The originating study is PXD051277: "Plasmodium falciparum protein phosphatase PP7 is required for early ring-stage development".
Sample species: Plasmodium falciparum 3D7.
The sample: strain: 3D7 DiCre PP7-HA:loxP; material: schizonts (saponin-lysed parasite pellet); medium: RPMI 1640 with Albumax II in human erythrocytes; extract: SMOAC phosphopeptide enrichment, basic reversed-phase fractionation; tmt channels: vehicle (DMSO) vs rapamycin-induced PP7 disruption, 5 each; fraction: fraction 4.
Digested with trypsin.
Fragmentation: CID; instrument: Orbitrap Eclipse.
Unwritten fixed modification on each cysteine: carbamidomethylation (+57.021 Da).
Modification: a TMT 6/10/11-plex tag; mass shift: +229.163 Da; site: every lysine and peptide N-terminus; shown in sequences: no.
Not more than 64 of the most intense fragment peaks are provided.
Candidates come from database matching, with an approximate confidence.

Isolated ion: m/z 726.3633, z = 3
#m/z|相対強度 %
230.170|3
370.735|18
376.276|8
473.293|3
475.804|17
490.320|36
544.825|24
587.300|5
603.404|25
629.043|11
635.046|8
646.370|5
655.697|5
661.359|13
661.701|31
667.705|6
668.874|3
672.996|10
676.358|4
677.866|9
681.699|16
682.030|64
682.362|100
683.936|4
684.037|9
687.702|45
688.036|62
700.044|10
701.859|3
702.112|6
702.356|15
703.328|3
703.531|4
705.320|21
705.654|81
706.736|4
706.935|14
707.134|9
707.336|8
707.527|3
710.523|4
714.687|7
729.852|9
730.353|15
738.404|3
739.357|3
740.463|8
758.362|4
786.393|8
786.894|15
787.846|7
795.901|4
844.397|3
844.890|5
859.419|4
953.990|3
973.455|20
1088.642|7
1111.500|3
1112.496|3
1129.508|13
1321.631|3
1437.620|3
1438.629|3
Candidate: NNEGNTNSS[Phospho]PIHINK - 0.85 or NNEGNTNS[Phospho]SPIHINK - 0.10
The peaks do not settle the modification site.
Molecular formula: C82[13C]8H148N25[15N]2O33P
Monoisotopic mass: 2176.0680 Da
Matched intensity: 22%
Backbone bonds with an ion: 9 of 14
Protein: Uncharacterized protein (PF3D7_1440000, Q8IL70)
Position in protein: 415-429
Order not fixed by the main ion series: N1-E3, G4-N5, S8-S9, P10-I11
Labelled peaks (best match):
ion	m/z
tag ion	230.170
y4^2+	370.735
y1	376.276
y2-NH3	473.293
y6^2+	475.804
y2	490.320
b3	587.300
y3	603.404
y4	740.463
b5	758.362
y12-H2O^2+	786.894
b12^2+	787.846
y12^2+	795.901
b6	859.419
b7	973.455
b9-H3PO4	1129.508
b11	1437.620
b11 M+1	1438.629